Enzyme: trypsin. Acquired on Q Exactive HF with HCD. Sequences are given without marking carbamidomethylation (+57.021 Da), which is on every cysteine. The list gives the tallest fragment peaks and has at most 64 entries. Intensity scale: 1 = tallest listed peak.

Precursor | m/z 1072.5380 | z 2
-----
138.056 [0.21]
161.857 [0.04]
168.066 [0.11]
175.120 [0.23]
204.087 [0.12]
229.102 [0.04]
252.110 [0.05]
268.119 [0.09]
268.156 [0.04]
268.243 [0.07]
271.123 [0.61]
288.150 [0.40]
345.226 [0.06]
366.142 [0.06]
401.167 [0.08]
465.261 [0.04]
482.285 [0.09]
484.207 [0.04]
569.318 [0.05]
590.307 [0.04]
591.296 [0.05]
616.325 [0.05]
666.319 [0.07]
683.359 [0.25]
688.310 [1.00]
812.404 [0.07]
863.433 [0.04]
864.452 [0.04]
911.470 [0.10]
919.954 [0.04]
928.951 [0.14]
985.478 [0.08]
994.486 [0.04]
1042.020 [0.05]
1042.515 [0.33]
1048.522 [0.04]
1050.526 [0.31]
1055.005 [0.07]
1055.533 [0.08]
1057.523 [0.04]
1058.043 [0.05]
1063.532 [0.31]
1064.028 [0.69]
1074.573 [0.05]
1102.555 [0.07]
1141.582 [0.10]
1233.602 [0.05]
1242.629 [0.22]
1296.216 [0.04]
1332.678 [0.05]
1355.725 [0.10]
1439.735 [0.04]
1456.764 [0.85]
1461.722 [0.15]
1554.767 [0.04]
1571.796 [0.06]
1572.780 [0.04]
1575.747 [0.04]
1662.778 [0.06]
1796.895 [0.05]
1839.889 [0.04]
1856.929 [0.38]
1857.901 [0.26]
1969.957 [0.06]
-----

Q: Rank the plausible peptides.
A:
* MRPSTDTITVMVENSHGLR (99%)

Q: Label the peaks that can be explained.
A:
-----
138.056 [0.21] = unassigned
161.857 [0.04] = unassigned
168.066 [0.11] = unassigned
175.120 [0.23] = y1+
204.087 [0.12] = unassigned
229.102 [0.04] = unassigned
252.110 [0.05] = unassigned
268.119 [0.09] = unassigned
268.156 [0.04] = unassigned
268.243 [0.07] = unassigned
271.123 [0.61] = b2-NH3+
288.150 [0.40] = b2+
345.226 [0.06] = y3+
366.142 [0.06] = unassigned
401.167 [0.08] = int PSTD
465.261 [0.04] = y4-NH3+
482.285 [0.09] = y4+
484.207 [0.04] = unassigned
569.318 [0.05] = y5+
590.307 [0.04] = unassigned
591.296 [0.05] = unassigned
616.325 [0.05] = unassigned
666.319 [0.07] = unassigned
683.359 [0.25] = y6+
688.310 [1.00] = b6+
812.404 [0.07] = y7+
863.433 [0.04] = unassigned
864.452 [0.04] = unassigned
911.470 [0.10] = y8+
919.954 [0.04] = y17-H2O++
928.951 [0.14] = unassigned
985.478 [0.08] = b18++
994.486 [0.04] = unassigned
1042.020 [0.05] = unassigned
1042.515 [0.33] = y9+
1048.522 [0.04] = unassigned
1050.526 [0.31] = unassigned
1055.005 [0.07] = unassigned
1055.533 [0.08] = unassigned
1057.523 [0.04] = unassigned
1058.043 [0.05] = unassigned
1063.532 [0.31] = parent-H2O++
1064.028 [0.69] = parent-NH3++
1074.573 [0.05] = unassigned
1102.555 [0.07] = b10+
1141.582 [0.10] = y10+
1233.602 [0.05] = b11+
1242.629 [0.22] = y11+
1296.216 [0.04] = unassigned
1332.678 [0.05] = b12+
1355.725 [0.10] = y12+
1439.735 [0.04] = y13-NH3+
1456.764 [0.85] = y13+
1461.722 [0.15] = b13+
1554.767 [0.04] = y14-NH3+
1571.796 [0.06] = y14+
1572.780 [0.04] = unassigned
1575.747 [0.04] = b14+
1662.778 [0.06] = b15+
1796.895 [0.05] = unassigned
1839.889 [0.04] = y17-NH3+
1856.929 [0.38] = y17+
1857.901 [0.26] = unassigned
1969.957 [0.06] = b18+
-----

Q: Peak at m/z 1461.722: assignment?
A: Peak at m/z 1461.722, assigned b13+: the first 13 residues (MRPSTDTITVMVE), charge 1+.

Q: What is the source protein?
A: Complement C4-A (C4A, P0C0L4), residues 167 to 185 (not unique: other genes encoding it, 1).